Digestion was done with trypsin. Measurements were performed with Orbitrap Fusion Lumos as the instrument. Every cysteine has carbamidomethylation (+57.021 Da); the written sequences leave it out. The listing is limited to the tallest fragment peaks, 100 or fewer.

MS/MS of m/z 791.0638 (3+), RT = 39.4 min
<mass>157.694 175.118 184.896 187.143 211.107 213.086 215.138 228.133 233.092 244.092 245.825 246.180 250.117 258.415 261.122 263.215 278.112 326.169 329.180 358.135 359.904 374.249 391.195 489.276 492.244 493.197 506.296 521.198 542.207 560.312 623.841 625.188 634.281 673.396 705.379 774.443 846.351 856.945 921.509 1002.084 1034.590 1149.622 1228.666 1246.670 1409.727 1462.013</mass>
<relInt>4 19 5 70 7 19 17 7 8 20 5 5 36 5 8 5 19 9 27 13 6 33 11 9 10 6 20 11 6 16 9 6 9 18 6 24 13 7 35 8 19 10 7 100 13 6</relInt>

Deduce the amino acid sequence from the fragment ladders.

The precursor ion at m/z 791.0638 carries charge 3+, so its neutral mass is 2370.170 Da.

y series, C-terminal end first, starting from the mass of water plus a proton (19.018):
y1 175.118: +156.100 = R
y3 374.249: +199.131 = tentatively A + K, order unknown
y4 489.276: +115.027 = D
y5 560.312: +71.036 = A
y6 673.396: +113.084 = L/I
y7 774.443: +101.047 = T
y8 921.509: +147.066 = F
y9 1034.590: +113.081 = L/I
y10 1149.622: +115.032 = D
y11 1246.670: +97.048 = P
y12 1409.727: +163.057 = Y
Gap between the last y ion and the whole peptide (MH+): 961.45 = residues not identified by this step

b series, N-terminal end first, starting from the mass of a proton (1.007):
b2 215.138: +214.131 = tentatively L/I + T, order unknown
b3 329.180: +114.042 = N
b4 492.244: +163.064 = Y

b 492.244 plus y 1409.727 differs from the neutral mass plus two protons by 470.21 = residues not identified by this step

That gives [214.131 Da]NY[470.21 Da]YPDLFTLAD[199.131 Da]R; these steps do not settle the rest. Leu and Ile weigh the same, so both are written L.

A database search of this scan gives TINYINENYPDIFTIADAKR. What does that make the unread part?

The gap of 214.131 is TI, calculated 214.132.
The gap of 470.21 is INEN, calculated 470.213.
The gap of 199.131 is AK, calculated 199.132.
The whole peptide comes to 2370.186 Da, against 2370.170 measured.

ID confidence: secure
Peak annotations: 175.118 -> y1; 187.143 -> a2; 213.086 -> int. PD; 215.138 -> b2; 228.133 -> int. IN; 244.092 -> int. NE; 250.117 -> int. NY-CO; 261.122 -> int. YP; 278.112 -> int. NY; 326.169 -> int. PDI; 329.180 -> b3; 358.135 -> int. NEN; 374.249 -> y3; 391.195 -> int. INY; 489.276 -> y4; 492.244 -> b4; 521.198 -> int. NENY; 560.312 -> y5; 623.841 -> y11²⁺; 673.396 -> y6; 705.379 -> y12²⁺; 774.443 -> y7; 921.509 -> y8; 1034.590 -> y9; 1149.622 -> y10; 1228.666 -> y11-H2O; 1246.670 -> y11; 1409.727 -> y12